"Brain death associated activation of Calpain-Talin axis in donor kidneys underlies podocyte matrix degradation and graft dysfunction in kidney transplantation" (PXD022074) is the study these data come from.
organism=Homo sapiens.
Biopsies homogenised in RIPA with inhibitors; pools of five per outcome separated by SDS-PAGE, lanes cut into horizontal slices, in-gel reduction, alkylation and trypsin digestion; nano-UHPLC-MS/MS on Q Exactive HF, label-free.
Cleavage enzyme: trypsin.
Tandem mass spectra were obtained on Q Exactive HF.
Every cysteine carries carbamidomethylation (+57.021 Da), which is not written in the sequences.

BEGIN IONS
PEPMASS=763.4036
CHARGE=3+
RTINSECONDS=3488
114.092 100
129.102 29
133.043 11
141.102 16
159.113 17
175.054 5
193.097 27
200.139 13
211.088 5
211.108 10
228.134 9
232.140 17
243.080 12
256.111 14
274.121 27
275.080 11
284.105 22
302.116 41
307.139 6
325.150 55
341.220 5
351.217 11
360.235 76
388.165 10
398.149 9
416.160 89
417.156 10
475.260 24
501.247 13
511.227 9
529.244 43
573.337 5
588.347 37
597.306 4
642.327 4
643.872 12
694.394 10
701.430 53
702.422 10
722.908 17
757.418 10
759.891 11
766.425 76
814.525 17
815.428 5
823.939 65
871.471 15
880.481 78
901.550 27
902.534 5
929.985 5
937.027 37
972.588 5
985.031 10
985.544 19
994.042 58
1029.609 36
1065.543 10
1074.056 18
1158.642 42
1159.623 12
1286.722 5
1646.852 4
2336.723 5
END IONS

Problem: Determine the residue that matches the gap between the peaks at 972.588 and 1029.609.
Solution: Observed 57.021, residue mass 57.021, matched to glycine (G).

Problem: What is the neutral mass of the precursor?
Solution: It is 2287.189 Da, since (m/z − 1.00728) × 3 gives that value.

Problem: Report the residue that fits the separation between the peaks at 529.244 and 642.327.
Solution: Between the peaks lies a gap of 113.083, matching leucine or isoleucine (L/I), for which the residue mass is 113.084.

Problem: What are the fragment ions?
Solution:
- 360.235: y3 +GRK
- 475.260: y4 +D
- 588.347: y5 +L
- 701.430: y6 +L
- 351.217: y6++
- 814.525: y7 +I
- 901.550: y8 +S
- 972.588: y9 +A
- 1029.609: y10 +G
- 1158.642: y11 +E
- 1286.722: y12 +K
- 643.872: y12++
- 694.394: y13++ +T
- 722.908: y14++ +G
- 766.425: y15++ +S
- 1646.852: y16 +D
- 823.939: y16++
- 880.481: y17++ +I
- 937.027: y18++ +L
- 994.042: y19++ +N
- 1074.056: y20++ +C
- 302.116: b2 +[Acetyl]-VC
- 416.160: b3 +N
- 529.244: b4 +L
- 642.327: b5 +I
- 129.102: y1-H2O
- 757.418: y15-H2O++
- 815.428: y16-NH3++
- 871.471: y17-H2O++
- 985.031: y19-H2O++
- 985.544: y19-NH3++
- 1065.543: y20-NH3++
- 284.105: b2-H2O
- 398.149: b3-H2O
- 511.227: b4-H2O
- 114.092: a1
- 274.121: a2
- 388.165: a3
- 501.247: a4
- 200.139: NL-CO internal
- 228.134: NL internal
- 275.080: CN internal
- 341.220: NLI internal
- 133.043: imm(C(cam))

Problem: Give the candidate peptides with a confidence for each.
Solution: [Acetyl]-VCNLIDSGTKEGASILLDGRK
Certainty: 0.85

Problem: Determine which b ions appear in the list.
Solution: b2, b3, b4 and b5.

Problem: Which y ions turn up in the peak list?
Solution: y3, y4, y5, y6, y7, y8, y9, y10, y11, y12, y13, y14, y15, y16, y17, y18, y19 and y20.

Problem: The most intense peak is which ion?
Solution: The signal at m/z 114.092 corresponds to a1, namely the first residue (V), charge 1+, minus CO.